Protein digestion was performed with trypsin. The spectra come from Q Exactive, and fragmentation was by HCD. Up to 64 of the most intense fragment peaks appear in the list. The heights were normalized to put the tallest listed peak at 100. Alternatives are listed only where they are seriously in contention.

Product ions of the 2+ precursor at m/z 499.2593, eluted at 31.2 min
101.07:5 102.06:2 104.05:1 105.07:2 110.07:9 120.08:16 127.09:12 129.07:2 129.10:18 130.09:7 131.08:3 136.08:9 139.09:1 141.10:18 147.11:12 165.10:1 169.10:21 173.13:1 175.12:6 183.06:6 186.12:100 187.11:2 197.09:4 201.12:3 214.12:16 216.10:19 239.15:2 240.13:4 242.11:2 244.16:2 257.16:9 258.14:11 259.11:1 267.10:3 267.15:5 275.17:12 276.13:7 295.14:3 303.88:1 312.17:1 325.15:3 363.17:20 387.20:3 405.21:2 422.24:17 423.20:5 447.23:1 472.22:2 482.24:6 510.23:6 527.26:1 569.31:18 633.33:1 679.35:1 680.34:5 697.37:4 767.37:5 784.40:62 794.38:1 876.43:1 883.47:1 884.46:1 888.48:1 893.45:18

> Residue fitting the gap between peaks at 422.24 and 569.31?
The peaks are 147.07 apart, matching phenylalanine (F) with residue mass 147.07.

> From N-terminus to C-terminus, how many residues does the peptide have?
8 amino acid residues.

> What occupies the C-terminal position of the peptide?
K, that is, lysine.

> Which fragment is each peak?
147.11: y1
275.17: y2
422.24: y3
569.31: y4
697.37: y5
784.40: y6
883.47: y7
214.12: b2
129.10: y1-H2O
130.09: y1-NH3
257.16: y2-H2O
258.14: y2-NH3
405.21: y3-NH3
680.34: y5-NH3
767.37: y6-NH3
197.09: b2-NH3
186.12: a2
169.10: int(VS-H2O)
187.11: int(VS)
216.10: int(SQ)
267.15: int(FF-CO)
276.13: int(QF)
295.14: int(FF)
363.17: int(SQF)
423.20: int(QFF)
510.23: int(SQFF)
101.07: imm. Q
120.08: imm. F

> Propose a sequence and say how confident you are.
NVSQFFQK, near certain

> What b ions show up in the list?
b2.

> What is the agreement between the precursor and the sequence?
Against the calculated m/z of 499.2587, the error is +1.2 ppm.

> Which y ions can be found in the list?
y1, y2, y3, y4, y5, y6 and y7.